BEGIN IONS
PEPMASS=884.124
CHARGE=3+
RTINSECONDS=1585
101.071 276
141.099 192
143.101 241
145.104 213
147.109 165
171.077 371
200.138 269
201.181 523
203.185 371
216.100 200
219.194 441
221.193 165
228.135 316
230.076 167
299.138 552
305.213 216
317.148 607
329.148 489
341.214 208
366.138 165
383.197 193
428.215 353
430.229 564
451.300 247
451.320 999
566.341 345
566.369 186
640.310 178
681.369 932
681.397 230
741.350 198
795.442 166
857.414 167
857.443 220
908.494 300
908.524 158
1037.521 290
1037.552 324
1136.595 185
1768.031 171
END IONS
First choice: STQIVDNVVQGSQASVENIDDK[+304.2054], highly likely
Modified residues: an iTRAQ 8-plex tag on K22
Intensity explained: 57%
Bonds covered: 9 of 21
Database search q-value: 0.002
Observed mass: 2649.350 Da
Order not fixed by the main ion series: S1-Q3, V5-V8, V9-S15, N18-I19
Ion assignments: 451.32: y1, 681.37: y3, 317.15: b3, 430.23: b4, 299.14: b3-H2O, 171.08: b2-H2O, 428.22: int. VDNV, 566.34: y2, 1037.55: y6, 228.14: int. VQ, 908.49: y5, 101.07: imm(Q), 200.14: int. VQ-CO, 857.44: b8, 305.21: intact tag, 741.35: b7-NH3, 1136.60: y7, 230.08: int. DN

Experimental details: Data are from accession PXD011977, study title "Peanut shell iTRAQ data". In terms of species, the sample is from Arachis hypogaea. Sample conditions: run type: fraction series; material: shell; extract: high-pH reversed-phase peptide fraction; itraq channels: mixed treatment conditions. Digestion of the proteins employed trypsin. Spectra from TripleTOF 5600.